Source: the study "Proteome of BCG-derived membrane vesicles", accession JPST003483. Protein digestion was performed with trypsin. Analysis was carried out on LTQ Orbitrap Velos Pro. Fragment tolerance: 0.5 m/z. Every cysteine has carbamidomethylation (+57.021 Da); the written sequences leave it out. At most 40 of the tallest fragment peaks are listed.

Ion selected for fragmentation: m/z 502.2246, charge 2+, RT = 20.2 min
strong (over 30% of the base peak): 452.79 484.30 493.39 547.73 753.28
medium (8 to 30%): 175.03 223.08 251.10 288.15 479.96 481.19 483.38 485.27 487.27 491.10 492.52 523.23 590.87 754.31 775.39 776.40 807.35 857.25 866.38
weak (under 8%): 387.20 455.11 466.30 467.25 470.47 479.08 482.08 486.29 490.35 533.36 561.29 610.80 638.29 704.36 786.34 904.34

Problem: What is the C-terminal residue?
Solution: Lysine (K)

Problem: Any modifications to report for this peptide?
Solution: No reportable modification.

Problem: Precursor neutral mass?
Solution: 1002.435 Da; that is (m/z − 1.00728) times 2.

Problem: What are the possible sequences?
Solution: HIDDFNDK (confidence 0.99)

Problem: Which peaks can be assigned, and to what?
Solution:
223.08: a2
251.10: b2
481.19: b4
482.08: b4 isotope
493.39: parent-18^2+
523.23: y4
638.29: y5
753.28: y6
754.31: y6 isotope
857.25: b7
866.38: y7

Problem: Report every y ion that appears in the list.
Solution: y4, y5, y6 and y7.

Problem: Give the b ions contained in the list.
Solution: b2, b4 and b7.